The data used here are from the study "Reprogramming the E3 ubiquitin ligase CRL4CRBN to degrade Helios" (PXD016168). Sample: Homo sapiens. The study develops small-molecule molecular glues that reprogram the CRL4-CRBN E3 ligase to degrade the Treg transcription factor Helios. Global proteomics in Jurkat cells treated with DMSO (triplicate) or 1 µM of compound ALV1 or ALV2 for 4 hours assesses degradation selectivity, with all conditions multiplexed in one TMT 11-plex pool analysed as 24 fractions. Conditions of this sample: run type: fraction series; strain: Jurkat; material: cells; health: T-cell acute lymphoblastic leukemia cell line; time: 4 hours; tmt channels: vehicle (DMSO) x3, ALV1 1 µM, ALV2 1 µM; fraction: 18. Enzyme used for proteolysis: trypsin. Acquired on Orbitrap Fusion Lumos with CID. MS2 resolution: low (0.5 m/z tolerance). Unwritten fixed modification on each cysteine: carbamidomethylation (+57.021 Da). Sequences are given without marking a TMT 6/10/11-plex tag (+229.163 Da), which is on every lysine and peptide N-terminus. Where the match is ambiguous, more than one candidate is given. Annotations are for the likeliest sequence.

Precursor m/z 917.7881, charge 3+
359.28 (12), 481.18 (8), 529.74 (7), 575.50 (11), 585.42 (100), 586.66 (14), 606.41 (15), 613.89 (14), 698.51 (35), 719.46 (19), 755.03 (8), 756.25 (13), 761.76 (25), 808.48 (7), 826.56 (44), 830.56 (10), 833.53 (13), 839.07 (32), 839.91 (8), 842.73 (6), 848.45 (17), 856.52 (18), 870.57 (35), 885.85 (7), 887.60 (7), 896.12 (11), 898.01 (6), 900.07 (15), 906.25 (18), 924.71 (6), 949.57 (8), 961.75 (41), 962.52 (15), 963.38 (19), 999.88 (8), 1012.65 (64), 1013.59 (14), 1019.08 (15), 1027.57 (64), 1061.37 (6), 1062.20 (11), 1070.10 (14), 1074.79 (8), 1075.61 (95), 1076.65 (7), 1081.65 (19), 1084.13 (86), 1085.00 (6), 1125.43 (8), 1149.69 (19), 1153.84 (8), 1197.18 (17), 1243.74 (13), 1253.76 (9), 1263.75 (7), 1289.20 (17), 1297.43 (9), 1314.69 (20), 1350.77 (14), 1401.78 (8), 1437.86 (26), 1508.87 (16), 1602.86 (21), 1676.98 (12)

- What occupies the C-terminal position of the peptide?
  Arginine, written R.

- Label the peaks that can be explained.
  359.28 -> y3; 585.42 -> y5; 698.51 -> y6; 826.56 -> y7; 1012.65 -> y8; 1149.69 -> y9; 575.50 -> y9^2; 1263.75 -> y10; 1350.77 -> y11; 1437.86 -> y12; 1508.87 -> y13; 755.03 -> y13^2; 1676.98 -> y15; 839.07 -> y15^2; 896.12 -> y16^2; 1153.84 -> y20^2; 606.41 -> b3; 833.53 -> b5; 1075.61 -> b7; 1243.74 -> b9; 1314.69 -> b10; 1401.78 -> b11; 1602.86 -> b13; 870.57 -> b14^2; 963.38 -> b15^2; 1027.57 -> b16^2; 1084.13 -> b17^2; 1197.18 -> b19^2; 1253.76 -> b20^2; 1289.20 -> b21^2; 808.48 -> y7-H2O; 719.46 -> b4 or y12^2; 1013.59 -> y8 iso1; 1076.65 -> b7 iso1

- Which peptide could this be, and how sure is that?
  * SECINQNPAASSNHWQIPELAR (99%)

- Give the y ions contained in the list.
  y3, y5, y6, y7, y8, y9, y10, y11, y12, y13, y15, y16 and y20.

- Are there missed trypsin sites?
  None were missed.

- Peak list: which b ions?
  b3, b5, b7, b9, b10, b11, b13, b14, b15, b16, b17, b19, b20 and b21.

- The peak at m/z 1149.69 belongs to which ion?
  m/z 1149.69: y9, the last 9 residues (HWQIPELAR), charge 1+.